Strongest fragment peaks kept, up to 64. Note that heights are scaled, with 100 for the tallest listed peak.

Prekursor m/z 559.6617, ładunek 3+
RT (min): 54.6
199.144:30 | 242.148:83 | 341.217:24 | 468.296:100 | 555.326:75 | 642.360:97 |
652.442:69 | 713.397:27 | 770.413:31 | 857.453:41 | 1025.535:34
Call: IQVVVLPASGASSPPVR
Confidence in the match: high, 99%
Modified residues: none
Chemical formula: C75H129N21O22
Precursor mass error: +0.7 ppm
Matched intensity: 100%
Backbone bonds with an ion: 9 of 16
Neutral mass: 1675.963 Da
Labelled peaks:
468.296	y4
642.360	y6
242.148	b2
555.326	y5
652.442	b6
857.453	y9
1025.535	y11
770.413	y8
199.144	internal VV
713.397	y7
341.217	b3

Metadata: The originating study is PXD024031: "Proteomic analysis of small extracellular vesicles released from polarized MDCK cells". Organism(s): Canis lupus familiaris. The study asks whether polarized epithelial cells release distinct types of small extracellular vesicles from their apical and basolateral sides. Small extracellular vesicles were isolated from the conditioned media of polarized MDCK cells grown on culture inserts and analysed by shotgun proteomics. Sample details: strain: MDCK; material: small extracellular vesicles (100,000 g pellet) from conditioned medium; medium: culture medium without fetal bovine serum. The sample was digested using trypsin. Tandem mass spectra were obtained on Q Exactive.